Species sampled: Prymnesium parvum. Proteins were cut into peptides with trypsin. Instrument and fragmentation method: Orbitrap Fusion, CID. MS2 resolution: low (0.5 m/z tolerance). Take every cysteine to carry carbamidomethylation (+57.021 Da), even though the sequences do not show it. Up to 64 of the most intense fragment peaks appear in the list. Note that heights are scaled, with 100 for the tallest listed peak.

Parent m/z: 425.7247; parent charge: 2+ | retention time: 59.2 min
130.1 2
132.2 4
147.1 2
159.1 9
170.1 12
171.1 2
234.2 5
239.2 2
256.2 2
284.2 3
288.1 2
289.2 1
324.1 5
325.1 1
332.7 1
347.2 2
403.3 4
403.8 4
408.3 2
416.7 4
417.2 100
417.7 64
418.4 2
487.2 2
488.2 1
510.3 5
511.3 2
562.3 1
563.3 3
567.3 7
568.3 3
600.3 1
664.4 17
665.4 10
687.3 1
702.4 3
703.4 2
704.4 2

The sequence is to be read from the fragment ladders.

The precursor ion at m/z 425.7247 carries charge 2+, so its neutral mass is 849.435 Da.

Take water plus a proton (19.018) as the start and read the y series from the C-terminus:
y1 147.1: +128.1 = K/Q
y2 234.2: +87.1 = S
y3 347.2: +113.0 = L/I
y4 510.3: +163.1 = Y
y5 567.3: +57.0 = G
y6 664.4: +97.1 = P
Between the last y ion and the whole peptide (MH+): 186.0 = W

Match: WPGYISK, calculated mass 849.438 Da. Telling L from I or K from Q takes more than these masses.

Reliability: confident
Labelled peaks: 130.1: y1-NH3, 147.1: y1, 234.2: y2, 256.2: a2, 284.2: b2, 347.2: y3, 416.7: precursor-H2O 2+, 417.7: precursor-NH3 2+, 487.2: b4-NH3, 510.3: y4, 511.3: y4 iso1, 567.3: y5, 568.3: y5 iso1, 664.4: y6